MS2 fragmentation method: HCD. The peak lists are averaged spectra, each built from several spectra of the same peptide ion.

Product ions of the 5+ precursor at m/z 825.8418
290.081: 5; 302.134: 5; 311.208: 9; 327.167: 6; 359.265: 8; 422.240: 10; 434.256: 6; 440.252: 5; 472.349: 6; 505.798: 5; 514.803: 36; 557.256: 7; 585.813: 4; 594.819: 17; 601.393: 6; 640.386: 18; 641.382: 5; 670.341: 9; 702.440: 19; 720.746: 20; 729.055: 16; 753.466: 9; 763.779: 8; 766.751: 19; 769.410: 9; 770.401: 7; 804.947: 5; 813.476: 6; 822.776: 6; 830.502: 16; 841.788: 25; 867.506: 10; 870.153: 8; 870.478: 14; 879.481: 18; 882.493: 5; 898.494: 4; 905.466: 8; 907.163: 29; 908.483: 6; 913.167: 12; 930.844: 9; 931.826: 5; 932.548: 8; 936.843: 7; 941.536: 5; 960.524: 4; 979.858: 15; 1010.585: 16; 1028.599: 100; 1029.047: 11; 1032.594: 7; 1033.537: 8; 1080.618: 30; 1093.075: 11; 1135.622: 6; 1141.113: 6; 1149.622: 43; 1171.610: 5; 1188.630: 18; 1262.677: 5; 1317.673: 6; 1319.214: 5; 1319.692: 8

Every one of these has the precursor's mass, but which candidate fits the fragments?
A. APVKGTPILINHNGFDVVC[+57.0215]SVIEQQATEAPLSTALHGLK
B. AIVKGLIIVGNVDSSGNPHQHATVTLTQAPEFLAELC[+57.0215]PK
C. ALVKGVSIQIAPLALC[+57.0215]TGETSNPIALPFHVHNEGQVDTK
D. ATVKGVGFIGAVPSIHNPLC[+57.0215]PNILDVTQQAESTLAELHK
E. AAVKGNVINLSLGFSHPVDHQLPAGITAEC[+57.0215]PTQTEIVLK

E - AAVKGNVINLSLGFSHPVDHQLPAGITAEC[+57.0215]PTQTEIVLK.

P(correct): 99%
Peak labels: 290.081 is EC[+57.0215] internal, 302.134 is TAE internal, 327.167 is PTQ internal, 359.265 is y3, 434.256 is b9^2, 440.252 is PAGIT internal, 472.349 is y4, 505.798 is y9-H2O^2, 514.803 is y9^2, 557.256 is PTQTE internal, 585.813 is y10-H2O^2, 594.819 is y10^2, 601.393 is y5, 670.341 is PTQTEI internal, 702.440 is y6, 729.055 is b21^3, 753.466 is b8, 766.751 is b22^3, 804.947 is b16^2, 813.476 is y7-NH3, 822.776 is b24^3, 830.502 is y7, 841.788 is b25^3, 867.506 is b9, 879.481 is b26^3, 913.167 is b27^3, 936.843 is b28^3, 960.524 is b19^2, 979.858 is b29^3, 1010.585 is y9-H2O, 1028.599 is y9, 1029.047 is b20^2, 1093.075 is b21^2, 1141.113 is b22-NH3^2, 1149.622 is b22^2, 1171.610 is y10-NH3, 1188.630 is y10, 1317.673 is y11